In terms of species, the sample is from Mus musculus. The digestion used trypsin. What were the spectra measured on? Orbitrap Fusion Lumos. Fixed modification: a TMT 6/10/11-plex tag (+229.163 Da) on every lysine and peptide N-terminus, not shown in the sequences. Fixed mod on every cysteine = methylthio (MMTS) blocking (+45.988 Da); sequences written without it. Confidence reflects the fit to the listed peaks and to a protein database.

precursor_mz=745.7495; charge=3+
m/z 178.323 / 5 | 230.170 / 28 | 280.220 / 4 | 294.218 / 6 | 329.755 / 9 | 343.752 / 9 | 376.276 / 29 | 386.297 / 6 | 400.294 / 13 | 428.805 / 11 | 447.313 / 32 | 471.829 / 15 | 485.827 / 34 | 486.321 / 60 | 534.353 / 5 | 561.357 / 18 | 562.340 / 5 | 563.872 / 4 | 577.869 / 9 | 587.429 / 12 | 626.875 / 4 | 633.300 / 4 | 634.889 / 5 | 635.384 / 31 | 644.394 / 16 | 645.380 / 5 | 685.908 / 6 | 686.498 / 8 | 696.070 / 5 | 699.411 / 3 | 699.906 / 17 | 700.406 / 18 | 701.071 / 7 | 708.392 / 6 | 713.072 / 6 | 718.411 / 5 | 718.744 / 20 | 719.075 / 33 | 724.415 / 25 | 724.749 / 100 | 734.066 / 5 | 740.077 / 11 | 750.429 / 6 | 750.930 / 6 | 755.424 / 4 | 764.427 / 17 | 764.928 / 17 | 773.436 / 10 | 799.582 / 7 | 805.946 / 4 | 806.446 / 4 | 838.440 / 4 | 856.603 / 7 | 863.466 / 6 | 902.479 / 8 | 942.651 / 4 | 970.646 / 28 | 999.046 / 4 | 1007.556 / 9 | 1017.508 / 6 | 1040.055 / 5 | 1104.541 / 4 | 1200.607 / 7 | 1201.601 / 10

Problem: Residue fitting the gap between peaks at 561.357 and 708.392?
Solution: Here the gap is 147.035, a match for methionine (M) with oxidation with its residue mass of 147.035.

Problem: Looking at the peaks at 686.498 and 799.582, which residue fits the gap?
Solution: The residue matching the gap of 113.084 is leucine or isoleucine (L/I), residue mass 113.084.

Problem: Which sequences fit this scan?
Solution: KVLGNPSN(deam)EEM(ox)NAK
How sure: probable

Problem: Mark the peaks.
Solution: 376.276 is y1; 447.313 is y2; 561.357 is y3; 708.392 is y4; 633.300 is y9 2+; 587.429 is b1; 294.218 is b1 2+; 686.498 is b2; 343.752 is b2 2+; 799.582 is b3; 400.294 is b3 2+; 856.603 is b4; 428.805 is b4 2+; 970.646 is b5; 485.827 is b5 2+; 534.353 is b6 2+; 577.869 is b7 2+; 635.384 is b8 2+; 699.906 is b9 2+; 764.427 is b10 2+; 644.394 is y4-CH4SO; 773.436 is y5-CH4SO; 902.479 is y6-CH4SO; 1017.508 is y7-CH4SO; 1104.541 is y8-CH4SO; 626.875 is b8-NH3 2+; 755.424 is b10-H2O 2+; 942.651 is a5; 724.415 is precursor-CH4SO 3+; 740.077 is precursor-NH3 3+; 230.170 is whole tag; 700.406 is b9 2+ isotope; 764.928 is b10 2+ isotope

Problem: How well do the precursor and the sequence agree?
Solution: theoretical_mz=745.7468; error=+3.6 ppm.

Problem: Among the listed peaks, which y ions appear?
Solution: y1, y2, y3, y4 and y9.

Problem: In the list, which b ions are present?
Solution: b1, b2, b3, b4, b5, b6, b7, b8, b9 and b10.